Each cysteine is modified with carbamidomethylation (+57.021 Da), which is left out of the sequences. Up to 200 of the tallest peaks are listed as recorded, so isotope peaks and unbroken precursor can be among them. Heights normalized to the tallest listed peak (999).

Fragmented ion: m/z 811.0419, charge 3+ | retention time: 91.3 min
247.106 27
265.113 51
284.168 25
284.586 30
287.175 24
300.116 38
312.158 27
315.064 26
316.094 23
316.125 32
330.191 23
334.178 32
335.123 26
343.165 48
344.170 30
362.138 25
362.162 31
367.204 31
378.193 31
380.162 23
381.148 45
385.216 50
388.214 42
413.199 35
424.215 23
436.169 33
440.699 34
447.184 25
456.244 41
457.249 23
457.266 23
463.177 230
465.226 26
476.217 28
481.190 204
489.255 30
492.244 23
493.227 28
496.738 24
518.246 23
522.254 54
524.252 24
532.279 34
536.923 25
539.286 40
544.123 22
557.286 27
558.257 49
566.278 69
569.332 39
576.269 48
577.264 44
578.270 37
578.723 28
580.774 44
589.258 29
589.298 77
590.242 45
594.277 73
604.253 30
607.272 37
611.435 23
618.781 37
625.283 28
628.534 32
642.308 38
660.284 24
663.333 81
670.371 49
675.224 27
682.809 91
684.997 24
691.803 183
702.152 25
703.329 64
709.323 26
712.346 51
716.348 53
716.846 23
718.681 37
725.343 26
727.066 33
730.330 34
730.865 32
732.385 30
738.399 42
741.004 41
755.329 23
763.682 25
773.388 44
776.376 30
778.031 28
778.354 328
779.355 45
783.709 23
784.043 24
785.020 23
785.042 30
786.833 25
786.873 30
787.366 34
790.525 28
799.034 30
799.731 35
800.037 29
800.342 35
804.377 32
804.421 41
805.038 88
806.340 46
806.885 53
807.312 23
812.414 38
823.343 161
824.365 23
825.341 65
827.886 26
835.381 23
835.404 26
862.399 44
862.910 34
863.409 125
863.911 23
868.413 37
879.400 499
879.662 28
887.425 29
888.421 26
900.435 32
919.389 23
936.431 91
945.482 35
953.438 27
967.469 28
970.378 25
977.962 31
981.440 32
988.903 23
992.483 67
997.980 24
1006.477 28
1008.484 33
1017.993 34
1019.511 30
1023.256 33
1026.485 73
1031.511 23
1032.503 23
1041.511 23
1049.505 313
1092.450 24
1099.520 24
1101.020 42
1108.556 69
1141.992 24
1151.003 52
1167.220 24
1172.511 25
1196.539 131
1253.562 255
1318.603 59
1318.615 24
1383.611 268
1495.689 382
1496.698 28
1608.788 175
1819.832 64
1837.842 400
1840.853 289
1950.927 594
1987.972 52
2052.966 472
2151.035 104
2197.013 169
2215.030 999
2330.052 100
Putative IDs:
1) TDYTLNDILEGM(ox)GITDMFTHK - confident, 99%
Modified residues: oxidation on M12
Elemental formula: C105H163N25O37S2
Theoretical neutral mass: 2430.1083 Da
Precursor mass error: -1.8 ppm
Bond coverage: 18 of 20
Protein match: Thyroxine-binding globulin (LOC109063184, A0A8C1XCG6)
Neutral mass: 2430.104 Da
Annotation: 284.168 [y2 +HK]; 385.216 [y3 +T]; 532.279 [y4 +F]; 663.333 [y5 +M]; 778.354 [y6 +D]; 879.400 [y7 +T]; 992.483 [y8 +I]; 496.738 [y8^2]; 1196.539 [y10 +M(ox)G]; 1253.562 [y11 +G]; 691.803 [y12^2 +E]; 1495.689 [y13 +L]; 1608.788 [y14 +I]; 862.399 [y15^2 +D]; 1837.842 [y16 +N]; 1950.927 [y17 +L]; 1026.485 [y18^2 +T]; 2215.030 [y19 +Y]; 2330.052 [y20 +D]; 481.190 [b4]; 594.277 [b5 +L]; 823.343 [b7 +ND]; 936.431 [b8 +I]; 1049.505 [b9 +L]; 367.204 [y3-H2O]; 618.781 [y11-NH3^2]; 1318.603 [y12-CH4SO]; 682.809 [y12-H2O^2]; 1819.832 [y16-H2O]; 1987.972 [y18-CH4SO]; 2151.035 [y19-CH4SO]; 2197.013 [y19-H2O]; 1099.520 [y19-NH3^2]; 362.138 [b3-H2O]; 463.177 [b4-H2O]; 576.269 [b5-H2O]; 919.389 [b8-NH3]; 1031.511 [b9-H2O]; 1318.615 [b12-CH4SO]; 566.278 [a5]; 805.038 [parent-H2O^3]; 380.162 [internal MFT]; 456.244 [internal LNDI]; 492.244 [internal YTLN]; 493.227 [internal DYTL]; 457.249 [internal LNDI iso1]; 779.355 [y6 iso1]; 1496.698 [y13 iso1]

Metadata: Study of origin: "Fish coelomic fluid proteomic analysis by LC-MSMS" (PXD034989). The protease used was trypsin. These spectra were measured on timsTOF Pro.